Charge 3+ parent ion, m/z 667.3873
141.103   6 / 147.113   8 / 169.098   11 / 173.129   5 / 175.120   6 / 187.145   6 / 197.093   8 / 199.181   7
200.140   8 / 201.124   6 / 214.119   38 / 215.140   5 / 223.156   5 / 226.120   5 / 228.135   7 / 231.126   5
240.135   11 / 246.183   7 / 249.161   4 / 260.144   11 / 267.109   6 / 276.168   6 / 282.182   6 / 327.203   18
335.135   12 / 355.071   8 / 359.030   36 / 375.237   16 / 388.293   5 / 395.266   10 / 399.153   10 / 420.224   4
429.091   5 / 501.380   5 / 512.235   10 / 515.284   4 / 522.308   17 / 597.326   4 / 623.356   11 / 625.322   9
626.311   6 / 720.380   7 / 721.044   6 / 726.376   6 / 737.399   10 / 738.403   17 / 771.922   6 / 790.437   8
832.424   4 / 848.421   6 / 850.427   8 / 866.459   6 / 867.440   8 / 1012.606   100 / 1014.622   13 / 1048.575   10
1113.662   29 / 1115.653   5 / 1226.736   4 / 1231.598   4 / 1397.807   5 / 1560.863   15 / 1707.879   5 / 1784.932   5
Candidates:
1. VNLIYGNLTPED(cam)ILLKK (40%)
2. VNLIYGNLTPE(cam)DILLKK (30%)
The doubt is over which residue is modified.
Precursor neutral mass: 1999.140 Da
Peak labels (top candidate): 147.113 is y1, 197.093 is b2-NH3, 214.119 is b2, 327.203 is b3, 335.135 is internal YGN, 388.293 is y3, 399.153 is internal PED(cam), 501.380 is y4, 512.235 is internal PED(cam)I, 625.322 is internal PED(cam)IL, 738.403 is internal PED(cam)ILL, 1012.606 is y8, 1113.662 is y9, 1226.736 is y10, 1397.807 is y12, 1560.863 is y13

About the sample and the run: Species sampled: Candida albicans. Sample details: strain: T0; genotype: wild type; material: cells; medium: YPD; time: exponential phase (OD 1.0-1.5). Enzyme used for proteolysis: trypsin. Mass spectrometer used: Q Exactive.